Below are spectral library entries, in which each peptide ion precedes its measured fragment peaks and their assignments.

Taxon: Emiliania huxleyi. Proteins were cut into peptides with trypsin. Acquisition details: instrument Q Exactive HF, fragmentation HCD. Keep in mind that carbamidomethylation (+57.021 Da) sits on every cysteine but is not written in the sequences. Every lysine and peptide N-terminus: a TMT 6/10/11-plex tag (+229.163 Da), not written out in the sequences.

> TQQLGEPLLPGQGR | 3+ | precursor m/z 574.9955
110.072 = 30
120.081 = 10
136.076 = 17
158.093 = 8 y1-17
173.150 = 7
175.119 = 24 y1
176.160 = 6
183.149 = 26
186.153 = 6
187.072 = 7
188.160 = 7
211.144 = 17
230.170 = 100 whole tag
248.181 = 36
273.213 = 5
288.203 = 29
315.259 = 15
322.192 = 7
331.218 = 6 b1
343.254 = 20
376.276 = 32
393.234 = 7
414.291 = 21
417.221 = 6 y4
459.276 = 10 b2
459.313 = 14
506.318 = 10
514.274 = 32 y5
527.376 = 13
542.879 = 42
558.382 = 7
587.336 = 18 b3
598.449 = 5
606.345 = 10
626.444 = 7
627.357 = 6 y6
742.502 = 6
769.409 = 6
886.483 = 7 b6
929.633 = 7
Confidence in the match: confident, 99%

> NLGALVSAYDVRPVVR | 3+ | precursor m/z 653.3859
110.072 = 6
120.081 = 17
136.076 = 15 imm(Y)
156.077 = 6
158.093 = 6 y1-17
159.092 = 9
169.134 = 8
173.150 = 7
175.119 = 36 y1
176.160 = 6
186.153 = 8
188.160 = 8
197.129 = 10
230.171 = 100 whole tag
239.150 = 19
248.181 = 13
256.177 = 7 y2-18
273.213 = 7
291.713 = 26
301.207 = 8
327.231 = 11
341.229 = 7
344.213 = 15 b1
349.244 = 8
363.243 = 36 y6^2
376.276 = 28
376.747 = 7
377.239 = 14
392.271 = 6
457.298 = 7 b2
470.309 = 22 y4
490.319 = 7
514.319 = 13 b3
523.372 = 7
557.361 = 6 a4
570.309 = 17
585.356 = 31 b4
590.350 = 10
603.404 = 7
698.441 = 14 b5
Confidence in the match: confident, 99%

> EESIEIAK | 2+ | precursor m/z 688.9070
158.093 = 5
173.150 = 10
175.119 = 18
176.160 = 6
186.153 = 8
188.160 = 9
229.167 = 5
230.170 = 100 whole tag
248.181 = 10
268.166 = 8
273.213 = 5
287.192 = 4
301.208 = 12
315.260 = 5
331.218 = 12 a1
343.255 = 7
359.213 = 17 b1
376.276 = 31 y1
400.276 = 4
414.292 = 5
430.277 = 4
433.298 = 5
447.313 = 20 y2
460.261 = 7 a2
485.329 = 3
486.333 = 6
488.256 = 16 b2
504.335 = 4
547.293 = 4 a3
557.277 = 3 b3-18
560.397 = 9 y3
575.288 = 15 b3
657.414 = 10
660.376 = 5
671.429 = 4 y4-18
817.415 = 16 b5
889.556 = 3 y6
930.499 = 6 b6
1219.677 = 3
1222.688 = 4
Confidence in the match: confident, 99%